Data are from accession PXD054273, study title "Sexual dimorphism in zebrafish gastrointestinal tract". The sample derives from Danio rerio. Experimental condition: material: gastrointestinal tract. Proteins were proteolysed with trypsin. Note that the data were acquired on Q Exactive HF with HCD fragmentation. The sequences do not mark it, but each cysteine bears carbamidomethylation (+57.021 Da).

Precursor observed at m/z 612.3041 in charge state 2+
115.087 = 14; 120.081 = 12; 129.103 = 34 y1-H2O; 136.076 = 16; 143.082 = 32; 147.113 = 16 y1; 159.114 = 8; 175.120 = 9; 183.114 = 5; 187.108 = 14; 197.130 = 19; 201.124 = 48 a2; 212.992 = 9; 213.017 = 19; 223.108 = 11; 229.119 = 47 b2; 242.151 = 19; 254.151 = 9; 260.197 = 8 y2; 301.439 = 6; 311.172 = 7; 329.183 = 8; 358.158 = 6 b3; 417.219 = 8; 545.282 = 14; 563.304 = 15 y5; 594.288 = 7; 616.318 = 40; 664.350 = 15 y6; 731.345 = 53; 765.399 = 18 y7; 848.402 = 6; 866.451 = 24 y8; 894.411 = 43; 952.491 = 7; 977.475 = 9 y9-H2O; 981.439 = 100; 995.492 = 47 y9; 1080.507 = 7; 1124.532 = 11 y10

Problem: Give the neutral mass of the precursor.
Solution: 1222.594 Da, i.e. (m/z − 1.00728) × 2.

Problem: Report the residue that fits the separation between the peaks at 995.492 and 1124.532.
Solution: A residue mass of 129.043, that of glutamate (E), matches the observed gap of 129.040.

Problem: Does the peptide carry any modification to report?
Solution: No, nothing to report.

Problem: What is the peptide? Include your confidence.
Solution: {"VEETTTSSELK": "firm, 99%"}

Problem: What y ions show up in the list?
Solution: y1, y2, y5, y6, y7, y8, y9 and y10.